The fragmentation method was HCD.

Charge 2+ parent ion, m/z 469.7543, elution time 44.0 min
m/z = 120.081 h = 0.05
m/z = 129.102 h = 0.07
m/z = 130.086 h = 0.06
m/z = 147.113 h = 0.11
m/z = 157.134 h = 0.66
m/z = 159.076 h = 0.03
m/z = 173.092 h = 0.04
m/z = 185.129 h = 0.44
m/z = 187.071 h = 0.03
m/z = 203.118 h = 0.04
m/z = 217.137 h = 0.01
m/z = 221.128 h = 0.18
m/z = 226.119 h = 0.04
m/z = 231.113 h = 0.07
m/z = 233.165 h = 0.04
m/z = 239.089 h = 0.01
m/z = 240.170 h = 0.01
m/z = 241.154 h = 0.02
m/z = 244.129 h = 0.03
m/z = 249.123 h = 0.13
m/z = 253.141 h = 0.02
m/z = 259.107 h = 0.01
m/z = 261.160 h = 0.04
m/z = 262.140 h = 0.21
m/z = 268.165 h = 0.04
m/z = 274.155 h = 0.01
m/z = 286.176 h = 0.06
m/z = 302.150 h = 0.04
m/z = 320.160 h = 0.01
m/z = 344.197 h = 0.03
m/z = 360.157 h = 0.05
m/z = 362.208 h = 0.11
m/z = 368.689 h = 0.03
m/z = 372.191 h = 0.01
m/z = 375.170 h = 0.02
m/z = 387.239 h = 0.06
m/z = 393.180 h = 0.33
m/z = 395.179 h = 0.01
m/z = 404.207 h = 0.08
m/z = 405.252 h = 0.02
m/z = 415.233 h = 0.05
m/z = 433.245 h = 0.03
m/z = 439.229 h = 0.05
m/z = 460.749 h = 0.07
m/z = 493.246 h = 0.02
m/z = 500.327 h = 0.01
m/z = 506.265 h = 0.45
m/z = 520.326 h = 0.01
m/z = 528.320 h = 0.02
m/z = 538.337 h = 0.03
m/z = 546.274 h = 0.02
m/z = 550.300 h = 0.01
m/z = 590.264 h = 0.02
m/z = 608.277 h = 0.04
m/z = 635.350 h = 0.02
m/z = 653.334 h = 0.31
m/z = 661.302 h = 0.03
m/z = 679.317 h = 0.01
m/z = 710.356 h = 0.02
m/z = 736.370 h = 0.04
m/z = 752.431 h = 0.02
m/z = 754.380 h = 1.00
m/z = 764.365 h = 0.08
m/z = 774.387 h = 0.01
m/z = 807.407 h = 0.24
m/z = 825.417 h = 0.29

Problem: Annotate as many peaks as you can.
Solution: 147.113 (y(1) +K) | 262.140 (y(2) +D) | 393.180 (y(3) +M) | 506.265 (y(4) +I) | 653.334 (y(5) +F) | 754.380 (y(6) +T) | 825.417 (y(7) +A) | 185.129 (b(2) +LA) | 286.176 (b(3) +T) | 433.245 (b(4) +F) | 129.102 (y(1)-H2O) | 130.086 (y(1)-NH3) | 244.129 (y(2)-H2O) | 375.170 (y(3)-H2O) | 736.370 (y(6)-H2O) | 368.689 (y(6)-H2O^2) | 807.407 (y(7)-H2O) | 404.207 (y(7)-H2O^2) | 268.165 (b(3)-H2O) | 415.233 (b(4)-H2O) | 528.320 (b(5)-H2O) | 774.387 (b(7)-H2O) | 157.134 (a(2)) | 405.252 (a(4)) | 460.749 (prec-H2O^2) | 173.092 (internal AT) | 221.128 (internal TF-CO) | 231.113 (internal TF-H2O) | 233.165 (internal FI-CO) | 249.123 (internal TF) | 261.160 (internal FI) | 302.150 (internal ATF-H2O) | 320.160 (internal ATF) | 344.197 (internal TFI-H2O) | 360.157 (internal IMD) | 362.208 (internal TFI) | 493.246 (internal TFIM) | 120.081 (Imm-F)

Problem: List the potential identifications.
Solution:
- LATFIMDK (confidence 99%)

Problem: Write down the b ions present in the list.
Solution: b2, b3 and b4.

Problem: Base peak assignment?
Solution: You are looking at y(6) at m/z 754.380, which corresponds to the last 6 residues (TFIMDK), charge 1+.

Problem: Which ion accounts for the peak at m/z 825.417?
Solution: The peak at m/z 825.417 is assigned to y(7), which represents the last 7 residues (ATFIMDK), charge 1+.

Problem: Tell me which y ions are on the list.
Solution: y1, y2, y3, y4, y5, y6 and y7.